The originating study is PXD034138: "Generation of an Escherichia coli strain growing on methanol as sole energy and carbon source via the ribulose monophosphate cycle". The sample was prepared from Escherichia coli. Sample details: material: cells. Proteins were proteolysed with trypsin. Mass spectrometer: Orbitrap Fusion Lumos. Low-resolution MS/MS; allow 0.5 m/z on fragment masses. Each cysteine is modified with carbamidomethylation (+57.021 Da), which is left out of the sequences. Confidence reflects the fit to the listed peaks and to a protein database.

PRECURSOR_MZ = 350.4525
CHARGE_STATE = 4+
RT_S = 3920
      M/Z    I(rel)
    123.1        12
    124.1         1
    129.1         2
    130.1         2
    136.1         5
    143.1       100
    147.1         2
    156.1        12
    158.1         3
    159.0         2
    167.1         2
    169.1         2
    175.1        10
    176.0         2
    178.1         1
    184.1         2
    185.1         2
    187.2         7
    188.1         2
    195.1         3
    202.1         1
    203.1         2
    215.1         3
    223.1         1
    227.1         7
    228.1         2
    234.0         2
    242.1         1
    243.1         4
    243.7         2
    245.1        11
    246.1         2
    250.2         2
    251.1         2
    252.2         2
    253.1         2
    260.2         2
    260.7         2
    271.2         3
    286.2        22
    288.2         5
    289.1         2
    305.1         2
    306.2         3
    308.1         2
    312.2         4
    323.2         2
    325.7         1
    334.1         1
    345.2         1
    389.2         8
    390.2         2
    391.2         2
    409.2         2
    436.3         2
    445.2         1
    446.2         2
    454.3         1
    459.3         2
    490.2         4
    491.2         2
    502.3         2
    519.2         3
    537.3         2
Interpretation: KGHLTLQMTTLR 99%
PTMs: none
Molecular formula: C60H107N19O17S
Calculated mass: 1397.7813 Da
Mass error: -0.3 ppm
Share of listed intensity explained: 13%
Bond coverage: 6 of 11
From protein: Phenylalanine--tRNA ligase alpha subunit (pheS, P67037)
Species: Escherichia coli
Precursor neutral mass: 1397.781 Da
Peak assignments:
175.1  y1
271.2  y2-NH3
288.2  y2
306.2  b3-NH3
323.2  b3
389.2  y3
390.2  y3 isotope
490.2  y4
491.2  y4 isotope
537.3  b5